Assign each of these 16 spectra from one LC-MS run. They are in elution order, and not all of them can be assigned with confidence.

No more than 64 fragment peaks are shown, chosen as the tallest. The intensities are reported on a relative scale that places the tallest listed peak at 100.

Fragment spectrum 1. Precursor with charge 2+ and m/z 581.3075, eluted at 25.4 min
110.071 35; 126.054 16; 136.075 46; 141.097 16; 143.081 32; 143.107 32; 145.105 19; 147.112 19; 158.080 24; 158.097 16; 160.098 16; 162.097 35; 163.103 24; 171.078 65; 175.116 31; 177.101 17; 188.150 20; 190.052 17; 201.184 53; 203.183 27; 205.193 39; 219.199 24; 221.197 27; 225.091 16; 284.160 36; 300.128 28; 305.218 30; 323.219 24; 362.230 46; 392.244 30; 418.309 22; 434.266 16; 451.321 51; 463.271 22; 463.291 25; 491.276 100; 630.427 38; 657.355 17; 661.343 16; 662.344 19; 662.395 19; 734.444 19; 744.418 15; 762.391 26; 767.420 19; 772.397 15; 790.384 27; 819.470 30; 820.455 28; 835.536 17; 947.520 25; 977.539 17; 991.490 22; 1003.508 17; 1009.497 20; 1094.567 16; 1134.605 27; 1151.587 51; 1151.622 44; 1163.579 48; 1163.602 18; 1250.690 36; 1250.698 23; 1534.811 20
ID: no peptide assigned
Measured neutral mass: 1160.600 Da

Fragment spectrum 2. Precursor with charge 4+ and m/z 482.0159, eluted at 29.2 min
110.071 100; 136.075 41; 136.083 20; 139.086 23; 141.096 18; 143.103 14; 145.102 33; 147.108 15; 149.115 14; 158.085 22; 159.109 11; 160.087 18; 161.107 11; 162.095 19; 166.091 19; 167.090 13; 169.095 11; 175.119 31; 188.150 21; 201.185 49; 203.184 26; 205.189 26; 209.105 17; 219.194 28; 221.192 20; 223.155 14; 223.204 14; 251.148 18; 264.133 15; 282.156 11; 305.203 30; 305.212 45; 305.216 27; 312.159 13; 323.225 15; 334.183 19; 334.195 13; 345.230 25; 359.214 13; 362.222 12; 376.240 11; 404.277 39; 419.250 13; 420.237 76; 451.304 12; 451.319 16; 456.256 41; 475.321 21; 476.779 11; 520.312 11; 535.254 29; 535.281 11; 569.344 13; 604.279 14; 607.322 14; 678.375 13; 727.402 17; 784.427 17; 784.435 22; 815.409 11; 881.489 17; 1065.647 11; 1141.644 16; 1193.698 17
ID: unknown
Measured neutral mass: 1924.034 Da

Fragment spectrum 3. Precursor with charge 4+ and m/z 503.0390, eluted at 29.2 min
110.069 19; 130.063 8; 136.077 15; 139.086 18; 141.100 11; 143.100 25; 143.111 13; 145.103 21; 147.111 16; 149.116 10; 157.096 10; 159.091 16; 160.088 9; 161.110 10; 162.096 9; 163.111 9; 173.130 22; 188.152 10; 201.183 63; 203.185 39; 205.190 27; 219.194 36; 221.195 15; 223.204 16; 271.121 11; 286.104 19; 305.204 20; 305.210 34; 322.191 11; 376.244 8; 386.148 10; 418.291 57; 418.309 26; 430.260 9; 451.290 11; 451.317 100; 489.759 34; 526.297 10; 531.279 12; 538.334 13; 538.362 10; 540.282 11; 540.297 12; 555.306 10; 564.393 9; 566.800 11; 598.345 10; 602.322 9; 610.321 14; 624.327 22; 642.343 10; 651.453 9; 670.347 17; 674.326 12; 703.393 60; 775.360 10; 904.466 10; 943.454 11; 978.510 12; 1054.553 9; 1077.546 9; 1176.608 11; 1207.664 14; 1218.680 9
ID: unidentified
Measured neutral mass: 2008.127 Da

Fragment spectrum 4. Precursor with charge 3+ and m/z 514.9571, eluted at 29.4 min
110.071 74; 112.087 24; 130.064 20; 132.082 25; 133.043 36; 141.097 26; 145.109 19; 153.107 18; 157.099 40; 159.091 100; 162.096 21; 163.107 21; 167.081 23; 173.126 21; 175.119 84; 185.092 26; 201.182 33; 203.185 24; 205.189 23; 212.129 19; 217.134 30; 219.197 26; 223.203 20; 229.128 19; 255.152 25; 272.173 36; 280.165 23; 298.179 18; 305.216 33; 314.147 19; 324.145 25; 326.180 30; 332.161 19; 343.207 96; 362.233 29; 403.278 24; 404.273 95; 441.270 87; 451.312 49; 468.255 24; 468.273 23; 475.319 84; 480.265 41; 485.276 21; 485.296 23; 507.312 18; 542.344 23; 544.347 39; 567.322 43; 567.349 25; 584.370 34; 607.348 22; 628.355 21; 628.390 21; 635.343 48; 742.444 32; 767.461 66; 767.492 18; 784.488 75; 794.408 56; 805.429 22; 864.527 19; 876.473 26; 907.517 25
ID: not identified
Measured neutral mass: 1541.849 Da

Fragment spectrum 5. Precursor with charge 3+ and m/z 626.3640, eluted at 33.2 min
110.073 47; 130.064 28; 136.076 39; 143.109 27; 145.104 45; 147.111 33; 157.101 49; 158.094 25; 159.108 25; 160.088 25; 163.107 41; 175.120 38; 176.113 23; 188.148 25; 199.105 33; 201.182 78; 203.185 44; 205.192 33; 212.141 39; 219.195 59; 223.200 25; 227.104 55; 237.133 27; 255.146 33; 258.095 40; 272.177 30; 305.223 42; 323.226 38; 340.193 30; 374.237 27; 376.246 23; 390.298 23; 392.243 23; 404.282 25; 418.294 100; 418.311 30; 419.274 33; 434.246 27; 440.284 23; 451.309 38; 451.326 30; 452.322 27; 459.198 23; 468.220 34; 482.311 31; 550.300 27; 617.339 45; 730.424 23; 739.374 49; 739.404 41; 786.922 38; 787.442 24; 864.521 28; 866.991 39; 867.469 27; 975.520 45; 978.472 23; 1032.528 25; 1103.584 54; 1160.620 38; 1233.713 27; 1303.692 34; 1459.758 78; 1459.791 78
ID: (itraq8)-LPELAGPRPC(cam)PLPR
Est. probability: 75%
Measured neutral mass: 1876.070 Da
Marked peaks: [(158.094, "y1-NH3"), (175.120, "y1"), (255.146, "y2-NH3"), (272.177, "y2"), (390.298, "a1"), (418.294, "b1"), (482.311, "y4"), (617.339, "y11 2+"), (739.404, "y6"), (975.520, "y8-NH3"), (1032.528, "y9-NH3"), (1103.584, "y10-NH3"), (1233.713, "y11"), (1459.791, "y13")]

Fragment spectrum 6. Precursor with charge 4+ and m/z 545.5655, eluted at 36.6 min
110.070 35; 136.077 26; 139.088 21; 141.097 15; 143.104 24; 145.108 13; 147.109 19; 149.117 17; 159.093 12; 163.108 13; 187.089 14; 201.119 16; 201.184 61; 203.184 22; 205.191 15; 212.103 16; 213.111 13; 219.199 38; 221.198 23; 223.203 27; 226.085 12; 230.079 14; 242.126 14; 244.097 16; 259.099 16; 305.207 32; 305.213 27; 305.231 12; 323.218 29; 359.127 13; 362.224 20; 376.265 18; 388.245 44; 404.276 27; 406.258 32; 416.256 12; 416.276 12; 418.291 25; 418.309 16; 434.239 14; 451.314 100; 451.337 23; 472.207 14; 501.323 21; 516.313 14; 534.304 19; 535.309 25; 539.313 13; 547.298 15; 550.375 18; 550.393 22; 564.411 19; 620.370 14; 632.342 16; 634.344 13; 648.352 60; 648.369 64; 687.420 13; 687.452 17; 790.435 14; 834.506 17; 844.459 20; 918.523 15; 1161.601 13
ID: (itraq8)-TQNILLDNEFHVK(itraq8)
Est. probability: 75%
Measured neutral mass: 2178.233 Da
Marked peaks: [(110.070, "Imm-H"), (305.213, "tag ion"), (406.258, "b1"), (451.314, "y1"), (472.207, "int LDNE"), (516.313, "b2-H2O"), (539.313, "y6 2+"), (550.393, "y2"), (620.370, "a3"), (648.369, "b3"), (687.452, "y3"), (834.506, "y4")]

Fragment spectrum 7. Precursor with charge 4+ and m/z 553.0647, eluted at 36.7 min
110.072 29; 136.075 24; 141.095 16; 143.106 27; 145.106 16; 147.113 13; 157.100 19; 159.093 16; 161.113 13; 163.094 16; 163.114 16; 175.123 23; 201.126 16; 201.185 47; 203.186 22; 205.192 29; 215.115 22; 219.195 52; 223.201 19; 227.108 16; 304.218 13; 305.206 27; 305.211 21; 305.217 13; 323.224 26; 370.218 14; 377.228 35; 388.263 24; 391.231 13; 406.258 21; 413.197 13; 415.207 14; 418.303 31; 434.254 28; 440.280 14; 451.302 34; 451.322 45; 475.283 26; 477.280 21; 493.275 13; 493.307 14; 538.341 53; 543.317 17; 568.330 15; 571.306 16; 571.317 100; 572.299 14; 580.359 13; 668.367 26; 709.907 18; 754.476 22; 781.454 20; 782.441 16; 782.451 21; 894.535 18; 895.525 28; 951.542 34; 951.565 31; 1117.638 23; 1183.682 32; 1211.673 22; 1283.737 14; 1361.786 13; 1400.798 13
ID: (itraq8)-ELVGQSRADPASSRK(itraq8)
Est. probability: 60%
Measured neutral mass: 2208.230 Da
Marked peaks: [(304.218, "y2 2+"), (305.217, "tag ion"), (406.258, "a1"), (434.254, "b1"), (451.322, "y1"), (568.330, "y8 2+"), (782.441, "y12 2+"), (1117.638, "y8-H2O"), (1361.786, "y10-NH3")]

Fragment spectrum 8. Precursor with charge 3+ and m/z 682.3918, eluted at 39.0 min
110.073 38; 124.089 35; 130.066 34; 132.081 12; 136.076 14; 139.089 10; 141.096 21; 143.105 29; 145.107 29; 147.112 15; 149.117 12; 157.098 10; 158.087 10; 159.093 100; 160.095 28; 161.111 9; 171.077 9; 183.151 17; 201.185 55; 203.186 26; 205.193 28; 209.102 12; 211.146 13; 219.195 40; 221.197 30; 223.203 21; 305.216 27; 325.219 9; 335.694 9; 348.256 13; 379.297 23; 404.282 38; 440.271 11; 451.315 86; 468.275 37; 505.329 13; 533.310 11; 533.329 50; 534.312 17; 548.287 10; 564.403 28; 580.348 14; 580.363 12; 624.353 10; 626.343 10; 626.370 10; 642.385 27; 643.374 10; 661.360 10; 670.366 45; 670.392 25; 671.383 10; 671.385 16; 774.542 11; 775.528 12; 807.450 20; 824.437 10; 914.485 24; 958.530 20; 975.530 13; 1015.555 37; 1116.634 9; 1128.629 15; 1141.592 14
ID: not identified
Measured neutral mass: 2044.154 Da

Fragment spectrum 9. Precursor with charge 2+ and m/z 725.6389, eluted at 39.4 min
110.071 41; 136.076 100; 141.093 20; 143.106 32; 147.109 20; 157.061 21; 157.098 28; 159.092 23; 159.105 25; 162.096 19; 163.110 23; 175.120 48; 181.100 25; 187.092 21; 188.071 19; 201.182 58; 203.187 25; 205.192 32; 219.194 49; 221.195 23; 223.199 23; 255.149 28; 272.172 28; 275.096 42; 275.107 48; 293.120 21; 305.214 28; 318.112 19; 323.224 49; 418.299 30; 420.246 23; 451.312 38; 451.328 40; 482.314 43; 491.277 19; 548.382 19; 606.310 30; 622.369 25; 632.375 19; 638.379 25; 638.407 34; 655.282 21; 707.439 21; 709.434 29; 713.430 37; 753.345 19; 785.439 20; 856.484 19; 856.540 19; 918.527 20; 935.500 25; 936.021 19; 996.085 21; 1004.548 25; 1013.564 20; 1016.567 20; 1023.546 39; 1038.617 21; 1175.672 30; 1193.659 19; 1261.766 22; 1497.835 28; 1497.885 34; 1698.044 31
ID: unidentified
Measured neutral mass: 1449.263 Da

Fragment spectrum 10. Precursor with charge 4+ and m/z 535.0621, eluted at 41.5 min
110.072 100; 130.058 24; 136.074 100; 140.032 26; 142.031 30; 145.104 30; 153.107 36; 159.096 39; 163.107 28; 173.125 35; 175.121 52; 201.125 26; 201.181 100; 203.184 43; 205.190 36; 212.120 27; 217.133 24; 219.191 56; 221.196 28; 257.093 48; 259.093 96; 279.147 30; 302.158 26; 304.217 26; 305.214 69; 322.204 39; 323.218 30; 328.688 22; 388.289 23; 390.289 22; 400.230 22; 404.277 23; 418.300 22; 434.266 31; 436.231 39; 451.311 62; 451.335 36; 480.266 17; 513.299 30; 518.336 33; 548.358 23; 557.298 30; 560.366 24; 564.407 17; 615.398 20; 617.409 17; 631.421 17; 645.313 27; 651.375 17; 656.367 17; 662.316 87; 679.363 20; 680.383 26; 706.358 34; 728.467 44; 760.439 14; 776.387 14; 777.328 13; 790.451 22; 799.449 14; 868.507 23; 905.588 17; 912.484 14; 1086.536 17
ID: no reliable match
Measured neutral mass: 2136.219 Da

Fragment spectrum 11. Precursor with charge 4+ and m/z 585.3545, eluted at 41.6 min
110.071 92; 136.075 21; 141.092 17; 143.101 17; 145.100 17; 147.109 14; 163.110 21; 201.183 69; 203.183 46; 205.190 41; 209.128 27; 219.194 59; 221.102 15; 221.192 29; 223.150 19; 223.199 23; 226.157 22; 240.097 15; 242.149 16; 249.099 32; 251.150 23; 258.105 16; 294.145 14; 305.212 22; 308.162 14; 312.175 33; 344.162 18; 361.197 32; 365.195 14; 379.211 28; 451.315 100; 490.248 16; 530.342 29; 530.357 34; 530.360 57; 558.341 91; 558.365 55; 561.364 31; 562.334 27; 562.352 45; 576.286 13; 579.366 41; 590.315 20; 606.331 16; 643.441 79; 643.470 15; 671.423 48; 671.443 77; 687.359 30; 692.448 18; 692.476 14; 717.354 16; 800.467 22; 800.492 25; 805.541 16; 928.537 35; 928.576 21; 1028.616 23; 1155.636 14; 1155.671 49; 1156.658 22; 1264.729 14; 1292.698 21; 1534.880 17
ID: unknown
Measured neutral mass: 2337.389 Da

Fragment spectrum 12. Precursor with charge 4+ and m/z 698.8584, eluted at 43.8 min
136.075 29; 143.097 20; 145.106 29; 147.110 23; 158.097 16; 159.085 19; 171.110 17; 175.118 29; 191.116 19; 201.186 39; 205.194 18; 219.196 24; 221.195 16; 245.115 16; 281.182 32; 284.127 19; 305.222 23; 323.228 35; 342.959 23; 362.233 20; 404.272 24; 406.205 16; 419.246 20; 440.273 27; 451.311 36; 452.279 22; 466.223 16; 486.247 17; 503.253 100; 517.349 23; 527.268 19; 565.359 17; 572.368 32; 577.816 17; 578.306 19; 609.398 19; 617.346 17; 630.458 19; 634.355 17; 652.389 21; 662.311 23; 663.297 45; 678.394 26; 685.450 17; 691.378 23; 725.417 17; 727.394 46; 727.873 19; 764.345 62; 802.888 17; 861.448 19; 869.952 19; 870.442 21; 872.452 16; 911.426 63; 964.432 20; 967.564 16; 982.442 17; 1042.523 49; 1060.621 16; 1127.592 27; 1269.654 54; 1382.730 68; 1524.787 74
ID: no reliable match
Measured neutral mass: 2791.404 Da

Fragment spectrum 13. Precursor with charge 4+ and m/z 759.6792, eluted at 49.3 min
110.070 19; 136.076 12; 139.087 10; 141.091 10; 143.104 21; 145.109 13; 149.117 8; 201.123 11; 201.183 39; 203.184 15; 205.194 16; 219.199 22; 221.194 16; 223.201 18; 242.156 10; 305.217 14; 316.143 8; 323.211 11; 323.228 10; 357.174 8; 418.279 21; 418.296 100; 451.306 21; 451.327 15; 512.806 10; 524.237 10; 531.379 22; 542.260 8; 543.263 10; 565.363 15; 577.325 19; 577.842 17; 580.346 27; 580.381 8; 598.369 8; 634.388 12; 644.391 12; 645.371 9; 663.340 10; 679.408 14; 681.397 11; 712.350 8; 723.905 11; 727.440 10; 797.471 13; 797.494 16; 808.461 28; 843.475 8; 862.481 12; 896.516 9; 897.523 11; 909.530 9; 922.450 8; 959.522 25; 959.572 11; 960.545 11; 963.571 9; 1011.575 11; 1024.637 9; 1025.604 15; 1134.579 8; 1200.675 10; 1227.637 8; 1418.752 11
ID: (itraq8)-LPETVDLGALYLSMK(itraq8)DTEK(itraq8)
Est. probability: 90%
Modifications: an iTRAQ 8-plex tag on the N-terminus, an iTRAQ 8-plex tag on K15 and an iTRAQ 8-plex tag on K19
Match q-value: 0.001
Measured neutral mass: 3034.688 Da
Marked peaks: [(136.076, "Imm-Y"), (357.174, "int DLGA"), (418.296, "b1"), (644.391, "b3"), (723.905, "y7 2+"), (1200.675, "b9")]

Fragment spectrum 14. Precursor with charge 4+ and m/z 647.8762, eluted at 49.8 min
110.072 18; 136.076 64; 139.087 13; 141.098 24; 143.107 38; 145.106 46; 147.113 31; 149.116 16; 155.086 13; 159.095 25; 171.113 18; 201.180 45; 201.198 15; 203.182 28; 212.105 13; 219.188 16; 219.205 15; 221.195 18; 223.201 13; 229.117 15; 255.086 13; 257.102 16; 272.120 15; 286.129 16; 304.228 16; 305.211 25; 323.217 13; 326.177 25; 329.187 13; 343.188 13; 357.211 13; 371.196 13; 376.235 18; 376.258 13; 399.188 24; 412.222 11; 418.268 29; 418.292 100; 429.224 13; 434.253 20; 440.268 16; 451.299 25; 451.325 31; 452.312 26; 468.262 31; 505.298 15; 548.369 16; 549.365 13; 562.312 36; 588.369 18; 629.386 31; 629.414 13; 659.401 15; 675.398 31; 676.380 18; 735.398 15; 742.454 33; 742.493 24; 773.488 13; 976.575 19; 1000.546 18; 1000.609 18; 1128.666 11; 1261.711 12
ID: no peptide assigned
Measured neutral mass: 2587.476 Da

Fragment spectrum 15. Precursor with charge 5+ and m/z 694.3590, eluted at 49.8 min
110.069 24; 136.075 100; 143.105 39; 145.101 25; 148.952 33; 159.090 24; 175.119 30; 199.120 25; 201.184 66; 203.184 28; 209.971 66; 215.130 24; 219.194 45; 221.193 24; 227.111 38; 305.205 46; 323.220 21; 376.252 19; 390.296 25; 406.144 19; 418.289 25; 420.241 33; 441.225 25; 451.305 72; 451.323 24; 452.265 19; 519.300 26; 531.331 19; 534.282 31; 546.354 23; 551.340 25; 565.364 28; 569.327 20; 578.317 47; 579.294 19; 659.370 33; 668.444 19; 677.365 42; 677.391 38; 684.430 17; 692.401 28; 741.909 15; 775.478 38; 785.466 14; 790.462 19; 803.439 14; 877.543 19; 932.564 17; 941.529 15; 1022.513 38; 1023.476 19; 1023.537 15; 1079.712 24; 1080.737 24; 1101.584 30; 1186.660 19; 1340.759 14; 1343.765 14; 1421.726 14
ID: unknown
Measured neutral mass: 3466.759 Da

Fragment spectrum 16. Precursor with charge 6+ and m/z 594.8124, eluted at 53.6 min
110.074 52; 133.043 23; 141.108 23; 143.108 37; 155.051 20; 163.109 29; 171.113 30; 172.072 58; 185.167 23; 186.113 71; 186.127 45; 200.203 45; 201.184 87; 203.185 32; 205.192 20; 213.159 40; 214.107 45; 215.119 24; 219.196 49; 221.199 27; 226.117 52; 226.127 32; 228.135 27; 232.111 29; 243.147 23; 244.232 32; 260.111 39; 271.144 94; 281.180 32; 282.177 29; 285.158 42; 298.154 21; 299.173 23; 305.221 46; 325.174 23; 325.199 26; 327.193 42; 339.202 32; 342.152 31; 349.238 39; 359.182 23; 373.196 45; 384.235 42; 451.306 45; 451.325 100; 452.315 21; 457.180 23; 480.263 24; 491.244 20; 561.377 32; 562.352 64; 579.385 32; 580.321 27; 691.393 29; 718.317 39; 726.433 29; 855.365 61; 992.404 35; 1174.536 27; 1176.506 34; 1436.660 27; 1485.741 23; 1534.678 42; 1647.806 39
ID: unidentified
Measured neutral mass: 3562.831 Da

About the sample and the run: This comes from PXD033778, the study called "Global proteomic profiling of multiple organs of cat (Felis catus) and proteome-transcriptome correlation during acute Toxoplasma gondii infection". Sample from Felis catus. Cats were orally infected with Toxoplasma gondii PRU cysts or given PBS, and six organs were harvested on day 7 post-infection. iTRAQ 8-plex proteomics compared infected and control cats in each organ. Sample details: time: 7 days post-infection. Proteolysis: trypsin. The mass spectrometer used for acquisition was TripleTOF 5600.